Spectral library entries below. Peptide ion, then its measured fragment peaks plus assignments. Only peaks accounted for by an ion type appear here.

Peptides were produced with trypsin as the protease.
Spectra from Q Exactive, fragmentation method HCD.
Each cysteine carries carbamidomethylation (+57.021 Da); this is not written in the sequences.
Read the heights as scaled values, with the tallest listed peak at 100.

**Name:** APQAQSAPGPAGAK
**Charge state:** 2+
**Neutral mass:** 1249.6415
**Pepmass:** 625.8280
      m/z rel_int % annotation
   101.07        62 immonium Q
   129.07         3 internal-AG
   129.10        34    y1-H2O
   130.09        13    y1-NH3
   141.10        40        a2
   147.11        19        y1
   155.08         5 internal-PG
   169.10        24        b2
   172.11         4 internal-QA-CO
   198.12         4 internal-PQ-CO
   200.10        11 internal-QA
   226.12        46 internal-PQ
   269.16         3        a3
   275.17        15        y3
   279.15         6    b3-H2O
   297.16        34        b3
   323.17        11 internal-APGP
   340.20         3        a4
   368.19        15        b4
   380.19         5 internal-PGPAG
   425.22         9 internal-PQAQ
   443.26        18        y5
   451.23         7 internal-PGPAGA
   469.24         5 y11-NH3²⁺
   500.28         7        y6
   532.78         5 y12-H2O²⁺
   590.30        12     y13²⁺
   597.34       100        y7
   668.37        16        y8
   755.40        30        y9
   866.43         6   y10-NH3
   883.46        11       y10
   954.50        27       y11
  1065.52         4   y12-NH3
END
Confidence: almost certain